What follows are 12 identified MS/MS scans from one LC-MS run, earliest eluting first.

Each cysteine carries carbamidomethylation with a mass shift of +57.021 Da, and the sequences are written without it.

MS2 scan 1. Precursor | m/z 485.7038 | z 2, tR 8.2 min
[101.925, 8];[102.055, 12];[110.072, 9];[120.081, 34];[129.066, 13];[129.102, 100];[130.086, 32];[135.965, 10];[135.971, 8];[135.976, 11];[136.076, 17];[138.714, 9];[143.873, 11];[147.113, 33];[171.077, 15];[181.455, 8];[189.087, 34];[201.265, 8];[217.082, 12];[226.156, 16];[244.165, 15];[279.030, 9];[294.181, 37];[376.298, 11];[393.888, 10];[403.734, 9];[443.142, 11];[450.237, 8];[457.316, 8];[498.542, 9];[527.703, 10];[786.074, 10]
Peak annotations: 147.113 y1 | 294.181 y2 | 217.082 b2 | 129.102 y1-H2O | 130.086 y1-NH3 | 443.142 b4-H2O | 189.087 a2 | 102.055 imm(E) | 120.081 imm(F)
Proposed peptide: TDEDTDFK [probable]

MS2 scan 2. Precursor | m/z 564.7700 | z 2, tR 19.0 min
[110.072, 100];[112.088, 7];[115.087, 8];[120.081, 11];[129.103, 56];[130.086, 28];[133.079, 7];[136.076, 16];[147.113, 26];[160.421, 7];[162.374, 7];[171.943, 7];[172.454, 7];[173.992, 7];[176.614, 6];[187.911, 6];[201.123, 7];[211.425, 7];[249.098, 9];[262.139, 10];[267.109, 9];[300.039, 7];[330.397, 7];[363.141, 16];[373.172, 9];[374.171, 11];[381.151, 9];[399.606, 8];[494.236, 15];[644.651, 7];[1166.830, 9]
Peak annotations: 147.113 y1 | 262.139 y2 | 267.109 b2 | 381.151 b3 | 494.236 b4 | 129.103 y1-H2O | 130.086 y1-NH3 | 373.172 y3-H2O | 249.098 b2-H2O | 363.141 b3-H2O | 374.171 internal-PFE | 110.072 imm(H) | 120.081 imm(F)
Proposed peptide: HENIPFEDK [secure]

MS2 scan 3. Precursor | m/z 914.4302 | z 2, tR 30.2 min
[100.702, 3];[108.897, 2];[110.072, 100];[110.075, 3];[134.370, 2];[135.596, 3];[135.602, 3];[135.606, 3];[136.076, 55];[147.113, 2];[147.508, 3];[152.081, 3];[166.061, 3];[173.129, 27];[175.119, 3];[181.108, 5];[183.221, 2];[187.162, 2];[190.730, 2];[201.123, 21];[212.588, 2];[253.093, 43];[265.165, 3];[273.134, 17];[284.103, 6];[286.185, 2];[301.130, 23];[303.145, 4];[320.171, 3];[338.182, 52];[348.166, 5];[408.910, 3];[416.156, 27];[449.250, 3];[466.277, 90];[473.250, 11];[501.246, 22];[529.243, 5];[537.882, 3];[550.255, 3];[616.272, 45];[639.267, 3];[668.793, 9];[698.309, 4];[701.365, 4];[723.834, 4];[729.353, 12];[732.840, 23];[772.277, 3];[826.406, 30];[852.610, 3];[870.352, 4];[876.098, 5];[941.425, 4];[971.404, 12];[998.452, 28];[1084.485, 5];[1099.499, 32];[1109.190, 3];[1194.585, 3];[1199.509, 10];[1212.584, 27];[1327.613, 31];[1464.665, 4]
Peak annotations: 147.113 y1 | 466.277 y3 | 826.406 y7 | 941.425 y8 | 998.452 y9 | 1099.499 y10 | 550.255 y10(2+) | 1212.584 y11 | 1327.613 y12 | 1464.665 y13 | 732.840 y13(2+) | 201.123 b2 | 501.246 b4 | 616.272 b5 | 729.353 b6 | 286.185 y2-NH3 | 449.250 y3-NH3 | 723.834 y13-H2O(2+) | 173.129 a2 | 473.250 a4 | 701.365 a6 | 253.093 internal-HD | 273.134 internal-YH-CO | 301.130 internal-YH | 320.171 internal-YR | 416.156 internal-YHD | 529.243 internal-LYHD | 110.072 imm(H) | 136.076 imm(Y)
Proposed peptide: SLYHDITGDTSGDYRK [secure]

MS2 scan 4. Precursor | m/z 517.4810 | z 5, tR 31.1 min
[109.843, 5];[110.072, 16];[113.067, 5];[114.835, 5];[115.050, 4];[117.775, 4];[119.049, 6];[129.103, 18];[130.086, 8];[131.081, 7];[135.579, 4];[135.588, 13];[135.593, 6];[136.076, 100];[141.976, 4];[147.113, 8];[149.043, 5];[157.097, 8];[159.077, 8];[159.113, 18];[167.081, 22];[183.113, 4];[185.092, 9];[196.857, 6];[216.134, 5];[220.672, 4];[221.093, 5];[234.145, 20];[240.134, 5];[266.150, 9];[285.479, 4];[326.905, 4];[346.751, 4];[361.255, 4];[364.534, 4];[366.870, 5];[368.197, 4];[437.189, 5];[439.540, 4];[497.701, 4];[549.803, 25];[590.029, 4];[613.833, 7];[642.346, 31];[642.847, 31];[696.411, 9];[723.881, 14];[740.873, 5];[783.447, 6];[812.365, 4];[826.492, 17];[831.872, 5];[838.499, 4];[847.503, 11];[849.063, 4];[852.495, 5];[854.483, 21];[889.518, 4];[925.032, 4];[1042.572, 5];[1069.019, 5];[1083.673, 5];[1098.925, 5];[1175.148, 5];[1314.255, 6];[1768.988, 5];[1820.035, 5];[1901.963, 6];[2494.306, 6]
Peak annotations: 147.113 y1 | 234.145 y2 | 847.503 y8 | 549.803 y11(2+) | 366.870 y11(3+) | 613.833 y13(2+) | 642.346 y14(2+) | 723.881 y15(2+) | 159.077 b2 | 783.447 b8 | 854.483 b9 | 129.103 y1-H2O | 130.086 y1-NH3 | 216.134 y2-H2O | 240.134 b3-H2O | 368.197 b4-H2O | 131.081 a2 | 826.492 a9 | 115.050 internal-GG | 157.097 internal-PS-CO | 167.081 internal-PS-H2O | 185.092 internal-PS | 221.093 internal-YG | 110.072 imm(H) | 136.076 imm(Y) | 642.847 y14(2+) iso1
Proposed peptide: GTVQRLGAAPSVYGGAGGHGTRISVSK [probable]

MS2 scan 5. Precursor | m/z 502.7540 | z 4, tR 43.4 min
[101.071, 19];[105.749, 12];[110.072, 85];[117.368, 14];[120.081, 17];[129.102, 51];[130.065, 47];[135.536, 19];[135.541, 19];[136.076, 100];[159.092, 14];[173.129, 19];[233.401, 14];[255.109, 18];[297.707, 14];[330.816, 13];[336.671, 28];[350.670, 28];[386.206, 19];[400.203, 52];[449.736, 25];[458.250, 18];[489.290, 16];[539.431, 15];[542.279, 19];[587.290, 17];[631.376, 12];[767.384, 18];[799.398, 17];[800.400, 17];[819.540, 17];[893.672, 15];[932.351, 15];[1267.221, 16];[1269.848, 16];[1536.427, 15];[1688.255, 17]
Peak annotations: 489.290 y3 | 767.384 y5 | 350.670 b5(2+) | 799.398 b6 | 400.203 b6(2+) | 449.736 b7(2+) | 129.102 y1-H2O | 587.290 y4-NH3 | 101.071 imm(Q) | 110.072 imm(H) | 136.076 imm(Y) | 159.092 imm(W) | 800.400 b6 iso1
Proposed peptide: HGRWYVVQTNYDRWK [probable]

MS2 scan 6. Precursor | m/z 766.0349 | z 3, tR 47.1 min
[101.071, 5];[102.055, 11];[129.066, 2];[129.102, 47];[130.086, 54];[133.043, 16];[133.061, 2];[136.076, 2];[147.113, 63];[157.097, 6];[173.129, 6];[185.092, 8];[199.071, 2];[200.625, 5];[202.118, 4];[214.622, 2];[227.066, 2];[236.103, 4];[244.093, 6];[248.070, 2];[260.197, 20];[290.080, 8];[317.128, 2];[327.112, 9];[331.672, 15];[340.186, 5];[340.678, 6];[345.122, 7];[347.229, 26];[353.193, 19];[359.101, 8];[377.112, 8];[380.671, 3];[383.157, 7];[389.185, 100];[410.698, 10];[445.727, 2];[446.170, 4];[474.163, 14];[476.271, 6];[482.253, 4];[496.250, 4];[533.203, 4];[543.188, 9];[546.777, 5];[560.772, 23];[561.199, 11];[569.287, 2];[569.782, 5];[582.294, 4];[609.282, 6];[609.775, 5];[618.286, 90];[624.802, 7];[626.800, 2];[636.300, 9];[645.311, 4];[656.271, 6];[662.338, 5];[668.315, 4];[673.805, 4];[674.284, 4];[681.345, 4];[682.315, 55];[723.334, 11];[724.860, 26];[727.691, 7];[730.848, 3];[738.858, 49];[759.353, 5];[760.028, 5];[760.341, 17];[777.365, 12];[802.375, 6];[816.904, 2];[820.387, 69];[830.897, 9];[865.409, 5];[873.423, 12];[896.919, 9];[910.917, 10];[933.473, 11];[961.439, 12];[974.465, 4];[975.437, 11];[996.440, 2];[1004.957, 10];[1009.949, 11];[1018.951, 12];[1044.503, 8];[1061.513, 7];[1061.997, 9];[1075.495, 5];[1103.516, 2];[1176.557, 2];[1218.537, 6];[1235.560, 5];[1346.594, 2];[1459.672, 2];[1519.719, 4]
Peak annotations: 147.113 y1 | 260.197 y2 | 347.229 y3 | 476.271 y4 | 636.300 y5 | 723.334 y6 | 820.387 y7 | 410.698 y7(2+) | 933.473 y8 | 1176.557 y10 | 1519.719 y13 | 727.691 y18(3+) | 214.622 b3(2+) | 662.338 b5 | 331.672 b5(2+) | 777.365 b6 | 389.185 b6(2+) | 445.727 b7(2+) | 496.250 b8(2+) | 560.772 b9(2+) | 1235.560 b10 | 618.286 b10(2+) | 682.315 b11(2+) | 738.858 b12(2+) | 830.897 b14(2+) | 910.917 b15(2+) | 975.437 b16(2+) | 1018.951 b17(2+) | 1075.495 b18(2+) | 129.102 y1-H2O | 130.086 y1-NH3 | 802.375 y7-H2O | 1044.503 y9-NH3 | 645.311 b5-NH3 | 759.353 b6-H2O | 760.341 b6-NH3 | 380.671 b6-NH3(2+) | 873.423 b7-NH3 | 974.465 b8-NH3 | 1103.516 b9-NH3 | 1218.537 b10-NH3 | 609.282 b10-H2O(2+) | 609.775 b10-NH3(2+) | 1346.594 b11-NH3 | 673.805 b11-NH3(2+) | 1459.672 b12-NH3 | 1009.949 b17-H2O(2+) | 760.028 precursor-H2O(3+) | 157.097 internal-PS-CO | 185.092 internal-PS | 244.093 internal-DQ | 248.070 internal-SC | 290.080 internal-CE | 327.112 internal-PSC-H2O | 345.122 internal-PSC | 359.101 internal-SCE-H2O | 377.112 internal-SCE | 474.163 internal-PSCE | 561.199 internal-PSCES | 674.284 internal-PSCESL | 101.071 imm(Q) | 102.055 imm(E) | 133.043 imm(C(cam)) | 136.076 imm(Y)
Proposed peptide: DRRYADLTEDQLPSCESLK [secure]

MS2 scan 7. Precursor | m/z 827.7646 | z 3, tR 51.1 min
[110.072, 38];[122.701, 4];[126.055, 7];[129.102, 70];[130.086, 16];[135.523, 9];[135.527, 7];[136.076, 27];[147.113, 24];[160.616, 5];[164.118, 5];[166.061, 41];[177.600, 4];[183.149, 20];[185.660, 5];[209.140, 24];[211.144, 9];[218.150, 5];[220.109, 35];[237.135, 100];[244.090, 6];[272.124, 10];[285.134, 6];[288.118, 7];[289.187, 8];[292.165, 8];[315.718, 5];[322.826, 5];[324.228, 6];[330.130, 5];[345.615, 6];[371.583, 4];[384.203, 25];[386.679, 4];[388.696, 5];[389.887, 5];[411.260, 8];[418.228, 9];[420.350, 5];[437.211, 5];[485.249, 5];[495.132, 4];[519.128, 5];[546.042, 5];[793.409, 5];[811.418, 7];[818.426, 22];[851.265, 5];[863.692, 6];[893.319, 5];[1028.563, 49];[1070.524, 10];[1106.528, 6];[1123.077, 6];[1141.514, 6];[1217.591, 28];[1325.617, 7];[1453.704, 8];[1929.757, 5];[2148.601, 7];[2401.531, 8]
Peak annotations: 147.113 y1 | 218.150 y2 | 289.187 y3 | 418.228 y4 | 818.426 y8 | 1028.563 y10 | 1123.077 y20(2+) | 237.135 b2 | 384.203 b3 | 485.249 b4 | 1325.617 b11 | 1453.704 b12 | 129.102 y1-H2O | 130.086 y1-NH3 | 209.140 a2 | 183.149 internal-PL-CO | 211.144 internal-PL | 272.124 internal-EAA | 285.134 internal-HF | 288.118 internal-SAE | 292.165 internal-YK | 324.228 internal-PLL | 330.130 internal-AEE | 411.260 internal-PLLS | 110.072 imm(H) | 136.076 imm(Y)
Proposed peptide: VHFTAERSAYYKPLLSAEEAAK [probable]

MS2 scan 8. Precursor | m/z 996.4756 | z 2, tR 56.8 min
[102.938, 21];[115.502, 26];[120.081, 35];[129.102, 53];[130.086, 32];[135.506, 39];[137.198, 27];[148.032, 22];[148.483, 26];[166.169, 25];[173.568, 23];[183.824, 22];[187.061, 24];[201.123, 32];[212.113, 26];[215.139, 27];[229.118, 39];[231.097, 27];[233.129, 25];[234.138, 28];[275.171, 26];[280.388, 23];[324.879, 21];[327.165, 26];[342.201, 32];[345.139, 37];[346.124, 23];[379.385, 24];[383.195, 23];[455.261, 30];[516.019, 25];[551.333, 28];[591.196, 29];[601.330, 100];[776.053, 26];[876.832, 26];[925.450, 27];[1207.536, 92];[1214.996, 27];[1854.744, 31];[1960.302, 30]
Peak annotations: 275.171 y2 | 601.330 y5 | 1207.536 y10 | 229.118 b2 | 342.201 b3 | 201.123 a2 | 327.165 internal-PTQ | 345.139 internal-TEN | 455.261 internal-PTQK
Proposed peptide: DLLTENVPYCDAPTQKQ [probable]

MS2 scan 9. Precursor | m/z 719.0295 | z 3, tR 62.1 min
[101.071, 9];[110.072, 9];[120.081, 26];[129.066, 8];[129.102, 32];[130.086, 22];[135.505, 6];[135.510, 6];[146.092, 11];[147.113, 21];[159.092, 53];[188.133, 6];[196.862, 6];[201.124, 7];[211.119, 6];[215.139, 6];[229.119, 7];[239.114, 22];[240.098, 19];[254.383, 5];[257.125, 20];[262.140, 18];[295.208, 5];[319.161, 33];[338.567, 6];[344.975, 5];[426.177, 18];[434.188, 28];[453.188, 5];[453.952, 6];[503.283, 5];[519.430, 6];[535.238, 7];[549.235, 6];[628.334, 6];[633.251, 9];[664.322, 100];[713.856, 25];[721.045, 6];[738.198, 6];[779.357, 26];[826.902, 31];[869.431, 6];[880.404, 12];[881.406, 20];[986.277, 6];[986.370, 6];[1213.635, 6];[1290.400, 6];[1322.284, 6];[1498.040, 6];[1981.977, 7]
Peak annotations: 147.113 y1 | 262.140 y2 | 503.283 y4 | 664.322 b10(2+) | 713.856 b11(2+) | 826.902 b13(2+) | 129.102 y1-H2O | 130.086 y1-NH3 | 101.071 imm(Q) | 120.081 imm(F)
Proposed peptide: FRRFFQVACDVPELQDK [probable]

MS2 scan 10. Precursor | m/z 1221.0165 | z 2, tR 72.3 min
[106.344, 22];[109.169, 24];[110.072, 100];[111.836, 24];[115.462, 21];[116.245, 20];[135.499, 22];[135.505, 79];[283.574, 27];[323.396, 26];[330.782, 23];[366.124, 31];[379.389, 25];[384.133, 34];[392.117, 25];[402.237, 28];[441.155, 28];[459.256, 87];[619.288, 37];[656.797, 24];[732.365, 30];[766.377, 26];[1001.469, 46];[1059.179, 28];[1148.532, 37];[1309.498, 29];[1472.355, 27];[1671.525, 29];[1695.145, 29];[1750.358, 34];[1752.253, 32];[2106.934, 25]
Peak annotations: 402.237 y4 | 459.256 y5 | 619.288 y6 | 732.365 y7 | 1001.469 y10 | 1148.532 y11 | 384.133 b3 | 441.155 b4 | 366.124 b3-H2O | 110.072 imm(H)
Proposed peptide: DMHGDSEYNIMFGPDICGPGTK [probable]

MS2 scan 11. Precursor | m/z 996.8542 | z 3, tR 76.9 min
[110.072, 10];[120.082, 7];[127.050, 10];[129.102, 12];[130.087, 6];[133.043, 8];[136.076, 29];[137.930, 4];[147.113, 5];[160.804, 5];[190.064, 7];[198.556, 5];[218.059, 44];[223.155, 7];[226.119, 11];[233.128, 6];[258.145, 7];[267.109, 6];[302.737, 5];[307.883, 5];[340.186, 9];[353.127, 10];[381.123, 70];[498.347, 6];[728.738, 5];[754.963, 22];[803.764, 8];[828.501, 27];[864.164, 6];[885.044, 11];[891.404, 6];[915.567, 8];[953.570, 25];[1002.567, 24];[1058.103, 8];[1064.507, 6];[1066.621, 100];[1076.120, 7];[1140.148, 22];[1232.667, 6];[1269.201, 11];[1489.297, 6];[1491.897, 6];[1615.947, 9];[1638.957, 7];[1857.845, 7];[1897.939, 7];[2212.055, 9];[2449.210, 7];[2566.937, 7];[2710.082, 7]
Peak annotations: 147.113 y1 | 915.567 y8 | 754.963 y14(2+) | 828.501 y15(2+) | 885.044 y16(2+) | 953.570 y17(2+) | 1066.621 y19(2+) | 1140.148 y20(2+) | 1269.201 y23(2+) | 218.059 b2 | 381.123 b3 | 129.102 y1-H2O | 130.087 y1-NH3 | 1491.897 y14-NH3 | 1638.957 y15-NH3 | 1058.103 y19-NH3(2+) | 133.043 a1 | 190.064 a2 | 353.127 a3 | 267.109 internal-EH | 110.072 imm(H) | 120.082 imm(F) | 136.076 imm(Y)
Proposed peptide: CGYAGSNFPEHIFPALVGRPIIRSTTK [probable]

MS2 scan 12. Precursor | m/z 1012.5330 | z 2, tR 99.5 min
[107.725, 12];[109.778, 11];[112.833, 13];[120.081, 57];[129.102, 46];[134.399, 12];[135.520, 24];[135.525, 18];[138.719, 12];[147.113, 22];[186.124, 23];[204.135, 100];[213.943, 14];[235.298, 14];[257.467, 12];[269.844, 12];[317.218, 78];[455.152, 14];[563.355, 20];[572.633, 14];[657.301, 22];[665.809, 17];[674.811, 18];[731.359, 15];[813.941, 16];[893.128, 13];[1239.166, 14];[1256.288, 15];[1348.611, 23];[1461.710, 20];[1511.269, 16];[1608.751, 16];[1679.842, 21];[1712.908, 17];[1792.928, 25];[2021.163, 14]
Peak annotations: 147.113 y1 | 204.135 y2 | 317.218 y3 | 563.355 y5 | 1348.611 b13 | 674.811 b13(2+) | 1461.710 b14 | 731.359 b14(2+) | 129.102 y1-H2O | 186.124 y2-H2O | 455.152 b5-NH3 | 665.809 b13-H2O(2+) | 120.081 imm(F)
Proposed peptide: DANGNSFATRLSNIFVIGK [probable]

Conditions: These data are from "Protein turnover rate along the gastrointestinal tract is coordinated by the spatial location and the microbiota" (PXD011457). Sample organism: Mus musculus. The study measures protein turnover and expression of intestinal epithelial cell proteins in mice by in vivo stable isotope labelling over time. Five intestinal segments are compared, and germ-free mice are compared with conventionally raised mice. Sample details: fraction: SAX fraction pH 3. Proteins were digested with trypsin. The peptide ions were fragmented by HCD.